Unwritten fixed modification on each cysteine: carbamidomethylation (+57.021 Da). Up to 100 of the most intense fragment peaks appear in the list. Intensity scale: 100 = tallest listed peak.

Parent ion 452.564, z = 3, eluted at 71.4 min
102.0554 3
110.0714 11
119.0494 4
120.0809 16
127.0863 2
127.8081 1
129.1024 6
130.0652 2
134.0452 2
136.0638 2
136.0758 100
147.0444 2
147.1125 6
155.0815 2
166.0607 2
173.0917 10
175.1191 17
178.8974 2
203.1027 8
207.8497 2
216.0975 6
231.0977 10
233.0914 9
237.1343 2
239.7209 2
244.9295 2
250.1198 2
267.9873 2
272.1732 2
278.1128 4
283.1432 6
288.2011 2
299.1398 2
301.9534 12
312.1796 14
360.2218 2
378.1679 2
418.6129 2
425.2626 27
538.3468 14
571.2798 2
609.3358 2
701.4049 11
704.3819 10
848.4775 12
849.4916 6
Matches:
* YNTEFYILHR, 99%
Modifications: none; Molecular formula: C64H90N16O17; Explained intensity: 70%; Bond coverage: 7 of 9
Peak annotations: 175.12: y1 | 312.18: y2 | 425.26: y3 | 538.35: y4 | 701.40: y5 | 848.48: y6 | 278.11: b2 | 250.12: a2 | 203.10: internal-TE-CO | 216.10: internal-NT | 231.10: internal-TE | 378.17: internal-TEF | 102.06: Imm-E | 110.07: Imm-H | 120.08: Imm-F | 136.08: Imm-Y

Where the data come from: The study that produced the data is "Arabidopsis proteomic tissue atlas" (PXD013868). The material is from Arabidopsis thaliana. Recorded for this sample: strain: Columbia-0; genotype: wild type. Protease for the digest: trypsin. Data were collected with HCD fragmentation on Q Exactive HF.